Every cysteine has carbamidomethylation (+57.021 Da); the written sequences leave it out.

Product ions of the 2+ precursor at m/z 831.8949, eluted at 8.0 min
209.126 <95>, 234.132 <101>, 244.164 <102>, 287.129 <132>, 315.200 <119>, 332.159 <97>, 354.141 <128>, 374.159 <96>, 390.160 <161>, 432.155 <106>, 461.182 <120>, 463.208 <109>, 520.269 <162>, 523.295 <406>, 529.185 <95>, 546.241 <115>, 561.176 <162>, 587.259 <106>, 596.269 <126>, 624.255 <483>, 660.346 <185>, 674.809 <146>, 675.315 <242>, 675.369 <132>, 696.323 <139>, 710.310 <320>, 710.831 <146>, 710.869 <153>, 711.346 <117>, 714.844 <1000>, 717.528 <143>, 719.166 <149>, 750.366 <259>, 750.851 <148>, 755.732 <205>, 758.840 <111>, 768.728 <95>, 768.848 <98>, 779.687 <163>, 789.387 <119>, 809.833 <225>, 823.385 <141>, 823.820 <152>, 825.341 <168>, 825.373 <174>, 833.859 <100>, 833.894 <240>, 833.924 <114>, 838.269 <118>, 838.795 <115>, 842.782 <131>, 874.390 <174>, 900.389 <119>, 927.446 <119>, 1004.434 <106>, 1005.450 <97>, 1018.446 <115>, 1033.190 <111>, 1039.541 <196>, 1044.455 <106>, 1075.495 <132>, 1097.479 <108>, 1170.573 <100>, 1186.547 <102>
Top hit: YAPYELHEHHAAPK
Est. probability: 99%
Modifications: none | Formula: C77H107N21O21 | Theoretical neutral mass: 1661.7950 Da | Explained intensity: 42% | Measured neutral mass: 1661.775 Da | Peptide ends: one end was not made by the enzyme
Matched peaks:
244.164 y2
315.200 y3
332.159 b3
390.160 int PYE
520.269 y9^2+
523.295 y5
596.269 a5
624.255 b5
660.346 y6
674.809 b11^2+
710.310 b12^2+
714.844 y12^2+
750.366 y13^2+
758.840 b13^2+
789.387 y7
823.385 prec-17^2+
874.390 b7
1039.541 y9

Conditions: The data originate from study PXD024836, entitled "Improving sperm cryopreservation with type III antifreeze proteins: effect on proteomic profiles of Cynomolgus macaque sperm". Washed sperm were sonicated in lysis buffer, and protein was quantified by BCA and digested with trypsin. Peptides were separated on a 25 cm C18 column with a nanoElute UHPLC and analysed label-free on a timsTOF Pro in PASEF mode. Sample details: organism: Macaca fascicularis; material: sperm. Proteins were cut into peptides with trypsin. MS/MS acquired on timsTOF Pro.